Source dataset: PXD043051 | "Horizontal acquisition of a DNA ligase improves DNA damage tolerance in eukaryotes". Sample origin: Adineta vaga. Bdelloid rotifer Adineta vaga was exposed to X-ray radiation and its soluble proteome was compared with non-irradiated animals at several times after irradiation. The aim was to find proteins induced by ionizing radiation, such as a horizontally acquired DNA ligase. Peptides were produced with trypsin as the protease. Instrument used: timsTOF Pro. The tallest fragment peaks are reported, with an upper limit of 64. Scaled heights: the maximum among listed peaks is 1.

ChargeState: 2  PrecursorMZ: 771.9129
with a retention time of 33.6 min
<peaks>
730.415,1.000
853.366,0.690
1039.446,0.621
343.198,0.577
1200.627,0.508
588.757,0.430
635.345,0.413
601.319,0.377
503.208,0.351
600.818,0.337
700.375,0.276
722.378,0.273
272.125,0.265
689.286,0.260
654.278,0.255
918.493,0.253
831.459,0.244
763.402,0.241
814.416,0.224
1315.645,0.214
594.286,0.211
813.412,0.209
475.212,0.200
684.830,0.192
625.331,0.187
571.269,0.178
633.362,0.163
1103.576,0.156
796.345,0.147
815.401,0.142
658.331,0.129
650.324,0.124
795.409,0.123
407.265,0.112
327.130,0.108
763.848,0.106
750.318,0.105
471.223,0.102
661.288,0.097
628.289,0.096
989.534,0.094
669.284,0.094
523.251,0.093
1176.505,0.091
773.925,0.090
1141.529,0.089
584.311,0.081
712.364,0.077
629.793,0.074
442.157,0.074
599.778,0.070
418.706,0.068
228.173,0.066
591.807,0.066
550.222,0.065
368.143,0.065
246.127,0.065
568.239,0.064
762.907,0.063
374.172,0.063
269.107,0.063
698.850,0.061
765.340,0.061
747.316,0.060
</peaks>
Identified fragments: b2+ = 228.17 | DPN internal = 327.13 | b3+ = 343.20 | PEF internal = 374.17 | y3+ = 407.27 | PPEF internal = 471.22 | PPEFL internal = 584.31 | y11-H2O++ = 591.81 | y11++ = 600.82 | y11++ isotope = 601.32 | b6+ = 625.33 | y5+ = 633.36 | y12++ = 658.33 | b7+ = 712.36 | y13++ = 722.38 | y6+ = 730.42 | prec-H2O++ = 762.91 | prec-NH3++ = 763.40 | b8-H2O+ = 795.41 | b8+ = 813.41 | y7+ = 831.46 | y8+ = 918.49 | y9+ = 989.53 | y10+ = 1103.58 | y11+ = 1200.63 | y12+ = 1315.65
Suggested sequence: VKDPNASTPPEFLK
Reliability: near certain, 99%
Alternative assignments: none found
PTMs: none
Calculated mass: 1541.8090 Da
Precursor error: +1.5 ppm
Explained intensity: 47%
Precursor neutral mass: 1541.811 Da
Order not fixed by the main ion series: P10-E11, F12-K14